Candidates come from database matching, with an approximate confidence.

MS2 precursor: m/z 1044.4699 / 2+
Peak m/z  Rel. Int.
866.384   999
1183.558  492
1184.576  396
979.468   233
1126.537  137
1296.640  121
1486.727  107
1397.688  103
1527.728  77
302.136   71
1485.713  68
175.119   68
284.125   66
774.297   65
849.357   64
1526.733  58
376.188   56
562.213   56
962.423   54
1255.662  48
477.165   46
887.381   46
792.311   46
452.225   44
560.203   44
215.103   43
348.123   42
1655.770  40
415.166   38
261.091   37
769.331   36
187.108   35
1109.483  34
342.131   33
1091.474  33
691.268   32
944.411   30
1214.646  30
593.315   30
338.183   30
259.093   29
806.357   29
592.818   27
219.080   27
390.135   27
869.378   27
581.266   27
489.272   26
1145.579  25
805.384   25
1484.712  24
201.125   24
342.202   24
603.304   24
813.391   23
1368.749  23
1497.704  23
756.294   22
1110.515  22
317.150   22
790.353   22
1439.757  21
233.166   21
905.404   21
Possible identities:
  DVSMEETLGFIPGMENYR | 0.99
Modifications: none | Formula: C90H138N22O31S2 | Neutral mass: 2086.925 Da | Residues the ladder does not order: D1-V2, G13-M14
Interpreted peaks: 175.119 (y1) | 187.108 (a2) | 215.103 (b2) | 219.080 (int SM) | 259.093 (int EE) | 261.091 (int ME) | 284.125 (b3-18) | 302.136 (b3) | 338.183 (y2) | 348.123 (int SME) | 390.135 (int MEE) | 415.166 (b4-18) | 452.225 (y3) | 477.165 (int SMEE) | 562.213 (b5) | 581.266 (y4) | 691.268 (b6) | 769.331 (y6) | 774.297 (b7-18) | 792.311 (b7) | 849.357 (y7-17) | 866.384 (y7) | 887.381 (b8-18) | 905.404 (b8) | 944.411 (b9-18) | 962.423 (b9) | 979.468 (y8) | 1091.474 (b10-18) | 1109.483 (b10) | 1126.537 (y9) | 1183.558 (y10) | 1296.640 (y11) | 1397.688 (y12) | 1526.733 (y13) | 1527.728 (y13 iso1) | 1655.770 (y14)

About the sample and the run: The sample was prepared from Arabidopsis thaliana. Protein cleavage by trypsin. Instrument for these spectra: Q Exactive Plus.